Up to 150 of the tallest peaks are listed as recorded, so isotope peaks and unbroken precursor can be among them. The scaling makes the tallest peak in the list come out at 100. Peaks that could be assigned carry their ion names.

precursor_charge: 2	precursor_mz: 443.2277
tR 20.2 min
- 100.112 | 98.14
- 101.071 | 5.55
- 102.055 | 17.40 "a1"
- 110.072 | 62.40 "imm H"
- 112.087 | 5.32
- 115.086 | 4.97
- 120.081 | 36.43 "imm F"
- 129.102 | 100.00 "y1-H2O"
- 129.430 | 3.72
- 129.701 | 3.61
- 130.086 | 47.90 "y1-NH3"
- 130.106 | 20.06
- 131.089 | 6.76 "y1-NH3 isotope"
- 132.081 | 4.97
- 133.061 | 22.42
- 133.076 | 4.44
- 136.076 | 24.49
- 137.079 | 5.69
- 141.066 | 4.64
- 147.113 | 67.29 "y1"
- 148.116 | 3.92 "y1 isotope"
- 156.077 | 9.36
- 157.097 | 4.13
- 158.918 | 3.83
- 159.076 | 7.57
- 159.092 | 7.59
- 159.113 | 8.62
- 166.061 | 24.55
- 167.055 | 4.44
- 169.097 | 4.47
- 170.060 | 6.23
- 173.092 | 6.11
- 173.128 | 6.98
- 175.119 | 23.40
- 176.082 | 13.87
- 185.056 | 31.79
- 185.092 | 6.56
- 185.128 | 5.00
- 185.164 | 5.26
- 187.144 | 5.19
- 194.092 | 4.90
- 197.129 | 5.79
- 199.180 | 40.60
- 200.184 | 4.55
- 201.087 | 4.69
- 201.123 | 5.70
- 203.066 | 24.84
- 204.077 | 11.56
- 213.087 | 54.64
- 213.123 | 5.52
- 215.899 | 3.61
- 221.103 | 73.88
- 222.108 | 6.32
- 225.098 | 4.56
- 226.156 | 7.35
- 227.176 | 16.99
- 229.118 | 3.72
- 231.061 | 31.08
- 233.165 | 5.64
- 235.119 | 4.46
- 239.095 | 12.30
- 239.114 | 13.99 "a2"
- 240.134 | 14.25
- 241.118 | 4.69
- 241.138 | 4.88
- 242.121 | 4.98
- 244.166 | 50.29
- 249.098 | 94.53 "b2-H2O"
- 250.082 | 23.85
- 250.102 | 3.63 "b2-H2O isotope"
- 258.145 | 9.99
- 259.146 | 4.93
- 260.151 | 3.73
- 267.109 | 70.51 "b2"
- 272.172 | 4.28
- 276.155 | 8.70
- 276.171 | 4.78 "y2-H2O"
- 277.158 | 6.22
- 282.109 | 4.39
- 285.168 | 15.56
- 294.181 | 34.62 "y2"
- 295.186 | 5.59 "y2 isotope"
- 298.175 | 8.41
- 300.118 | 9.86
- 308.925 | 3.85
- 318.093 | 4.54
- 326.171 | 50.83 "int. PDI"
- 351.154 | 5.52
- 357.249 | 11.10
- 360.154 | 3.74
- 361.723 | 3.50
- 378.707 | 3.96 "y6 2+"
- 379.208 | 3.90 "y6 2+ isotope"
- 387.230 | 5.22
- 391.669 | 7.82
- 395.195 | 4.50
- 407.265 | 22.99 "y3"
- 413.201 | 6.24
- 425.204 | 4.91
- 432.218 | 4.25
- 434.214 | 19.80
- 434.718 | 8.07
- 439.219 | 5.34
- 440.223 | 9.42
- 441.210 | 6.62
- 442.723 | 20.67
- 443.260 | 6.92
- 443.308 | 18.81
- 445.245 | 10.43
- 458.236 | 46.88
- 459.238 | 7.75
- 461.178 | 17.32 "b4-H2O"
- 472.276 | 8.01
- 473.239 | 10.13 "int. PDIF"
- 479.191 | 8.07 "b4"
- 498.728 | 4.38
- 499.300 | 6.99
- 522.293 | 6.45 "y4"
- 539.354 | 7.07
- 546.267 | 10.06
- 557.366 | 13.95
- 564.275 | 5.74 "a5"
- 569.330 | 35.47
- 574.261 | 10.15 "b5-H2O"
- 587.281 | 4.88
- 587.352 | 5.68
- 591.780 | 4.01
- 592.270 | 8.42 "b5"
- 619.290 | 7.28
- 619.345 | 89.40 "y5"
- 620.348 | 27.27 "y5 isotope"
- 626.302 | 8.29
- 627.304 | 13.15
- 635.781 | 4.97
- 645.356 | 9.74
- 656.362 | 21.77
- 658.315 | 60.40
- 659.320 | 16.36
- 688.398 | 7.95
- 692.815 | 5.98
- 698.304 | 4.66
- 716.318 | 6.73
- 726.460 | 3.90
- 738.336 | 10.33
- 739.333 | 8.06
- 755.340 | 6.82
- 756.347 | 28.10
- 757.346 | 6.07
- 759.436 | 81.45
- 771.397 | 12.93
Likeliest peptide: EHPDIFK, probability 99%
Mods: none; Elemental formula: C41H60N10O12; Calculated monoisotopic mass: 884.4392 Da; Matched intensity: 35%; From protein: Iron-sulfur cluster assembly SufBD family protein Rv1461 (Rv1461, P9WFP7); Taxon: Mycobacterium tuberculosis; Neutral mass: 884.441 Da; Residues the ladder does not order: none
Probable co-eluting peptide: DDSPDLPK/2 at m/z 443.71, with b2 at 231.061 | y2 at 244.166 | b3 at 318.093 | y3 at 357.249 | y4 at 472.276 | y5 at 569.330 | y6 at 656.362

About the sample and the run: Organisms in this study: Homo sapiens and Mycobacterium tuberculosis H37Rv. Sample conditions: material: exhaled breath condensate; extract: total protein, trypsin digest. Peptides were generated by digestion with trypsin. Instrument of acquisition: Q Exactive HF-X.